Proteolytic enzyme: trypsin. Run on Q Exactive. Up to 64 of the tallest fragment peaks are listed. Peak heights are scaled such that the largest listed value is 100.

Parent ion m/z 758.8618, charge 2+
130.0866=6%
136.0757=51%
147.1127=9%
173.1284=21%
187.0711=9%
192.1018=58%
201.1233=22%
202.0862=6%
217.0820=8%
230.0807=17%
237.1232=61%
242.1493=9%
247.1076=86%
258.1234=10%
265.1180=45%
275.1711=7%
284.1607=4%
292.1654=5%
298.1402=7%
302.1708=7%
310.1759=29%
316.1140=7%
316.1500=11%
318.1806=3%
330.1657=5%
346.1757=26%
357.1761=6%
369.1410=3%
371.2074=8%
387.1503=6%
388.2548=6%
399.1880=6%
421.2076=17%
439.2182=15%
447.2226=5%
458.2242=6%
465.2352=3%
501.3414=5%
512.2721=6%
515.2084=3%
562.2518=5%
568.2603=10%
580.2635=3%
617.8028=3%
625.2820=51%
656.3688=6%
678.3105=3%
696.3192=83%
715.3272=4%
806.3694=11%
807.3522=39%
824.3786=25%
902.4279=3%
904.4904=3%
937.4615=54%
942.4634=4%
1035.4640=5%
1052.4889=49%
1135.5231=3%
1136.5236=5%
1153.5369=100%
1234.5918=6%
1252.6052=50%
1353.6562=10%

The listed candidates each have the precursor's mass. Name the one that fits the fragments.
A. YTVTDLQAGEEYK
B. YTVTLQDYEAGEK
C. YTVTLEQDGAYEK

Option A.

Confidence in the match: high, 99%
Fragment matches:
* 130.0866 = y1-17
* 136.0757 = imm(Y)
* 147.1127 = y1
* 173.1284 = internal-TV-28
* 187.0711 = internal-GE
* 201.1233 = internal-TV
* 217.0820 = internal-TD
* 237.1232 = a2
* 242.1493 = internal-LQ
* 247.1076 = b2-18
* 265.1180 = b2
* 284.1607 = internal-TVT-18
* 292.1654 = y2-18
* 298.1402 = internal-VTD-18
* 302.1708 = internal-TVT
* 310.1759 = y2
* 316.1140 = internal-GEE
* 316.1500 = internal-VTD
* 330.1657 = internal-TDL
* 346.1757 = b3-18
* 357.1761 = internal-DLQ
* 387.1503 = internal-AGEE
* 421.2076 = y3-18
* 439.2182 = y3
* 447.2226 = b4-18
* 458.2242 = internal-TDLQ
* 465.2352 = b4
* 562.2518 = b5-18
* 568.2603 = y4
* 580.2635 = b5
* 617.8028 = y11-18^2
* 625.2820 = y5
* 678.3105 = y6-18
* 696.3192 = y6
* 806.3694 = y7-18
* 807.3522 = y7-17
* 824.3786 = y7
* 937.4615 = y8
* 1035.4640 = y9-17
* 1052.4889 = y9
* 1135.5231 = y10-18
* 1153.5369 = y10
* 1234.5918 = y11-18
* 1252.6052 = y11
* 1353.6562 = y12